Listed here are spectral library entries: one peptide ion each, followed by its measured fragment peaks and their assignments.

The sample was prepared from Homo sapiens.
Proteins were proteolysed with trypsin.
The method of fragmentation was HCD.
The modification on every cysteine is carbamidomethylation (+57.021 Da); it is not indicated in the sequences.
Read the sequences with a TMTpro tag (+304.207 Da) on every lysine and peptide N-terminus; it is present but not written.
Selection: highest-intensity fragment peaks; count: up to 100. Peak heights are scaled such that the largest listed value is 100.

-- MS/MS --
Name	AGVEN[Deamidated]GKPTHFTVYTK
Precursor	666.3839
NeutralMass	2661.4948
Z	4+
m/z 1199.634, intensità 5
m/z 1198.627, intensità 4
m/z 1175.644, intensità 32
m/z 1174.642, intensità 27
m/z 1171.631, intensità 84
m/z 1170.631, intensità 75
m/z 1169.634, intensità 29
m/z 1159.625, intensità 4
m/z 1157.647, intensità 5
m/z 1156.620, intensità 4
m/z 1153.607, intensità 10
m/z 1152.615, intensità 4
m/z 1110.611, intensità 4
m/z 1106.595, intensità 5 "b15^2+"
m/z 1105.598, intensità 4
m/z 1104.591, intensità 3
m/z 1102.602, intensità 5
m/z 1099.592, intensità 5
m/z 1086.623, intensità 6
m/z 1062.617, intensità 10 "y6"
m/z 1027.558, intensità 4
m/z 919.477, intensità 3
m/z 915.552, intensità 21 "y5"
m/z 914.474, intensità 14
m/z 913.470, intensità 4
m/z 876.484, intensità 17
m/z 875.482, intensità 12
m/z 850.457, intensità 5
m/z 836.445, intensità 4
m/z 834.465, intensità 3
m/z 833.438, intensità 5 "b6"
m/z 819.462, intensità 46
m/z 818.460, intensità 31
m/z 815.418, intensità 6 "b6-H2O"
m/z 814.498, intensità 20 "y4"
m/z 814.408, intensità 4
m/z 800.952, intensità 6 "b10^2+"
m/z 776.411, intensità 30 "b5"
m/z 732.422, intensità 31 "b9^2+"
m/z 723.417, intensità 19 "b9-H2O^2+"
m/z 718.423, intensità 6
m/z 715.431, intensità 56 "y3"
m/z 710.415, intensità 7
m/z 700.380, intensità 30
m/z 699.378, intensità 24
m/z 681.897, intensità 3 "b8^2+"
m/z 679.404, intensità 3
m/z 661.384, intensità 18 "b4"
m/z 657.383, intensità 7
m/z 644.029, intensità 5
m/z 638.429, intensità 6
m/z 633.369, intensità 63 "b7^2+"
m/z 632.873, intensità 5
m/z 632.396, intensità 19
m/z 624.366, intensità 7 "b7-H2O^2+"
m/z 619.374, intensità 9
m/z 617.009, intensità 11 "b12^3+"
m/z 611.005, intensità 27
m/z 607.677, intensità 4
m/z 605.358, intensità 5 "int(N[Deamidated]GK)"
m/z 602.337, intensità 8
m/z 583.326, intensità 9 "b11^3+"
m/z 573.995, intensità 10
m/z 567.309, intensità 6
m/z 565.369, intensità 15
m/z 552.368, intensità 45 "y2"
m/z 534.304, intensità 27 "b10^3+"
m/z 532.342, intensità 16 "b3"
m/z 528.301, intensità 11
m/z 524.972, intensità 26
m/z 518.970, intensità 5
m/z 517.370, intensità 8
m/z 513.314, intensità 100
m/z 510.296, intensità 4
m/z 504.347, intensità 3 "a3"
m/z 496.289, intensità 4
m/z 490.332, intensità 8
m/z 451.321, intensità 33 "y1"
m/z 433.274, intensità 10 "b2"
m/z 418.301, intensità 22
m/z 399.252, intensità 4
m/z 390.306, intensità 9
m/z 388.289, intensità 10
m/z 376.253, intensità 7 "b1"
m/z 348.256, intensità 3 "a1"
m/z 305.215, intensità 21 "cleaved tag"
m/z 285.135, intensità 5
m/z 257.140, intensità 4
m/z 233.181, intensità 11
m/z 232.178, intensità 5
m/z 231.113, intensità 3
m/z 230.171, intensità 15
m/z 229.130, intensità 3
m/z 199.108, intensità 3
m/z 175.119, intensità 24
m/z 173.128, intensità 4
m/z 171.113, intensità 6
m/z 136.076, intensità 7 "immonium Y"
m/z 120.081, intensità 10 "immonium F"
m/z 110.071, intensità 75 "immonium H"
Match confidence: almost certain